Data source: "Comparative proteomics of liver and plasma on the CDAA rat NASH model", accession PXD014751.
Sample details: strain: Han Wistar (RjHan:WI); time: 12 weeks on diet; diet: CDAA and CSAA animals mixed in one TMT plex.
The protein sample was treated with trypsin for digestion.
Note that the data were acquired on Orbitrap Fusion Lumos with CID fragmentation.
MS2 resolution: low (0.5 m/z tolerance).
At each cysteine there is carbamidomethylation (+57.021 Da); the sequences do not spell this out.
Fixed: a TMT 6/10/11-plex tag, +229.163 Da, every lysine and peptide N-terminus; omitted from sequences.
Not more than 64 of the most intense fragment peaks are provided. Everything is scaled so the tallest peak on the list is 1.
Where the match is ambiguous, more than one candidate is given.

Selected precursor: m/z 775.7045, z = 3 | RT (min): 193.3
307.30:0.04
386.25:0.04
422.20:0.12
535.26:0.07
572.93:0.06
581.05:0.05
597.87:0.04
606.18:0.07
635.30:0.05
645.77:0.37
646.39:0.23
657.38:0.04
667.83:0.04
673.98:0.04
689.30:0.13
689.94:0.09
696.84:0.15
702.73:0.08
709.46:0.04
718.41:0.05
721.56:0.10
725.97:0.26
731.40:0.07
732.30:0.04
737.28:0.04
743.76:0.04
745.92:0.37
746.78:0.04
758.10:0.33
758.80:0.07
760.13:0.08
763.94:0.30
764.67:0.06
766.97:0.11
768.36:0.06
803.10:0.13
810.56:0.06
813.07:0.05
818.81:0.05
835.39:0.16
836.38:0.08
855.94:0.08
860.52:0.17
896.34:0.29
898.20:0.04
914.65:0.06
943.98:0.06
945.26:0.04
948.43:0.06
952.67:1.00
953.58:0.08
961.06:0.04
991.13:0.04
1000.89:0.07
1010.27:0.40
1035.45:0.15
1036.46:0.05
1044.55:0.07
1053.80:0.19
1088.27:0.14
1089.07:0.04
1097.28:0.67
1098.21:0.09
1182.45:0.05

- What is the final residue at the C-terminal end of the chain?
  Asparagine (N).

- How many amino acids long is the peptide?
  The peptide has 19 residues.

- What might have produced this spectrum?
  RLLEDGDDFSLNDALDSSN, probability 99%

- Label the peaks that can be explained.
  307.30 y3, 386.25 b1, 422.20 y4, 535.26 y5, 606.18 y6, 645.77 b9(2+), 689.30 b10(2+), 721.56 y7, 745.92 b11(2+), 803.10 b12(2+), 835.39 y8, 836.38 y8+i, 860.52 b13(2+), 896.34 b14(2+), 948.43 y9, 952.67 b15(2+), 1010.27 b16(2+), 1035.45 y10, 1036.46 y10+i, 1053.80 b17(2+), 1088.27 b18-H2O(2+), 1097.28 b18(2+), 1182.45 y11